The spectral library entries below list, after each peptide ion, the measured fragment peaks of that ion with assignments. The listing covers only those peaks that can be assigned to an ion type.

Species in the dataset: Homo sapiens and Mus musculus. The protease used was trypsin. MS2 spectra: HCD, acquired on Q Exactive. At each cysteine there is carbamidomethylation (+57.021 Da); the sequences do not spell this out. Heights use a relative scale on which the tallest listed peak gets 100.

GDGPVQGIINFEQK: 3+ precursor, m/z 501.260
m_z 101.0709, int 28, assignment Imm-Q
m_z 102.0547, int 9, assignment Imm-E
m_z 120.0809, int 39, assignment Imm-F
m_z 127.0869, int 15, assignment int(GP-CO)
m_z 129.1022, int 41, assignment y1-H2O
m_z 130.0864, int 16, assignment y1-NH3
m_z 145.0607, int 19, assignment a2
m_z 147.1128, int 30, assignment y1
m_z 155.0815, int 30, assignment int(GP)
m_z 169.1338, int 27, assignment int(PV-CO)
m_z 173.0558, int 33, assignment b2
m_z 186.0868, int 10, assignment int(QG)
m_z 197.1283, int 9, assignment int(PV)
m_z 228.1342, int 27, assignment int(VQ)
m_z 230.0768, int 10, assignment b3
m_z 234.1238, int 13, assignment int(NF-CO)
m_z 254.1492, int 26, assignment int(GPV)
m_z 257.1613, int 27, assignment y2-H2O
m_z 258.1442, int 49, assignment y2-NH3
m_z 262.1176, int 23, assignment int(NF)
m_z 275.1717, int 46, assignment y2
m_z 277.1176, int 11, assignment int(FE)
m_z 299.1726, int 10, assignment int(QGI)
m_z 309.1198, int 11, assignment b4-H2O
m_z 325.1866, int 12, assignment int(PVQ)
m_z 327.1305, int 10, assignment b4
m_z 369.1770, int 16, assignment int(DGPV)
m_z 382.2109, int 20, assignment int(GPVQ)
m_z 386.2029, int 44, assignment y3-H2O
m_z 391.1609, int 20, assignment int(NFE)
m_z 398.2023, int 12, assignment a5
m_z 404.2135, int 21, assignment y3
m_z 408.1871, int 20, assignment b5-H2O
m_z 426.1981, int 17, assignment b5
m_z 519.2181, int 9, assignment int(NFEQ)
m_z 529.7833, int 10, assignment y9-H2O++
m_z 551.2827, int 47, assignment y4
m_z 593.2689, int 24, assignment b7-H2O
m_z 611.2785, int 27, assignment b7
m_z 648.2971, int 26, assignment y5-NH3
m_z 665.3254, int 100, assignment y5
m_z 706.3497, int 18, assignment b8-H2O
m_z 724.3657, int 17, assignment b8
m_z 761.3831, int 14, assignment y6-NH3
m_z 778.4097, int 62, assignment y6
m_z 948.5133, int 19, assignment y8
Confidence: 99%